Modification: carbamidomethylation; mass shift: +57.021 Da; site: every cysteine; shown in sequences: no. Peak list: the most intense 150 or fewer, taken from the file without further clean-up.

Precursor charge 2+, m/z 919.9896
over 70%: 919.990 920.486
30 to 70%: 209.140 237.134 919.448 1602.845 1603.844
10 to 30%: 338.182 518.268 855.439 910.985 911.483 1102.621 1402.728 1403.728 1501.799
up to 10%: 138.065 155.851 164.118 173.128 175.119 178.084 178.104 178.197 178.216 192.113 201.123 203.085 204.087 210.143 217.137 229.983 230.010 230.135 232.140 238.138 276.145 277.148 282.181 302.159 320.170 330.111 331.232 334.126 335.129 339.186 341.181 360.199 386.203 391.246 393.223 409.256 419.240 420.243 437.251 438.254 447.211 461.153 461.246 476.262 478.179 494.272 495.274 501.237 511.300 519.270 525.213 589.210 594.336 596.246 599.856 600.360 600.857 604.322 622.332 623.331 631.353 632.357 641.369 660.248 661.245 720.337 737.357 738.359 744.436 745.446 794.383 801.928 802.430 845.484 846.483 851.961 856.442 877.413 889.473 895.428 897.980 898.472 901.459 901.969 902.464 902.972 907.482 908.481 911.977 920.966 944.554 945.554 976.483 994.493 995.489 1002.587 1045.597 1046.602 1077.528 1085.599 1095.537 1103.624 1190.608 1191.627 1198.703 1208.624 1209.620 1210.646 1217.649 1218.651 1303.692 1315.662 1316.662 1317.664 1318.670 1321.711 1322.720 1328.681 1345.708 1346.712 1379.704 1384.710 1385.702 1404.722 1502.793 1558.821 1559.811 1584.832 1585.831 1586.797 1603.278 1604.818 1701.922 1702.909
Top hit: HVTVGQDGTVTIIGTQGR (near certain, 99%)
Chemical formula: C77H131N25O27
Calculated mass: 1837.9646 Da
Error: +0.0 ppm
Share of listed intensity explained: 80%
Backbone bonds with an ion: 17 of 17
Protein: Uncharacterized protein (PSYICH_LOCUS1754, A0A9P0CJC7)
Location: 23-40
Species: Psylliodes chrysocephalus
Stretches of unproven order: none
Ion assignments:
920.486: p^2+ iso1
919.990: p^2+
237.134: b2
1602.845: y16
209.140: a2
1603.844: y16 iso1
1402.728: y14
910.985: p-H2O^2+
1102.621: y11
911.483: p-H2O^2+ iso1
518.268: y5
1403.728: y14 iso1
1501.799: y15
338.182: b3
419.240: b4-H2O
1217.649: y12
845.484: y8
737.357: b7
631.353: y6
437.251: b4
1502.793: y15 iso1
1103.624: y11 iso1
1345.708: y13
238.138: b2 iso1
622.332: b6
494.272: b5
944.554: y9
320.170: b3-H2O
1321.711: b13
1218.651: y12 iso1
1701.922: y17
744.436: y7
1585.831: y16-H2O iso1
1584.832: y16-H2O
175.119: y1
1208.624: b12
994.493: b10
210.143: a2 iso1
846.483: y8 iso1
1346.712: y13 iso1
1322.720: b13 iso1
360.199: y3
1045.597: y10
409.256: a4
738.359: b7 iso1
519.270: y5 iso1
895.428: b9
461.246: y4
501.237: y5-NH3
232.140: y2
420.243: b4-H2O iso1
1209.620: b12 iso1
1190.608: b12-H2O
632.357: y6 iso1
945.554: y9 iso1
201.123: internal VT
339.186: b3 iso1
1328.681: y13-NH3
1095.537: b11
976.483: b10-H2O
173.128: internal VT-CO
495.274: b5 iso1
1385.702: y14-NH3
995.489: b10 iso1
438.254: b4 iso1
1077.528: b11-H2O
802.430: y16^2+ iso1
877.413: b9-H2O
794.383: b8
1384.710: y14-H2O
476.262: b5-H2O
623.331: b6 iso1
1046.602: y10 iso1
801.928: y16^2+
720.337: b7-NH3
594.336: a6
1404.722: y14 iso2
604.322: b6-H2O
745.446: y7 iso1
386.203: internal TVGQ
1303.692: b13-H2O
1085.599: y11-NH3

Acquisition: Source organism: Psylliodes chrysocephalus. Experimental condition: material: whole body, adult females (pool of 4). Protein cleavage by trypsin. Precursors were fragmented using HCD; instrument: Q Exactive.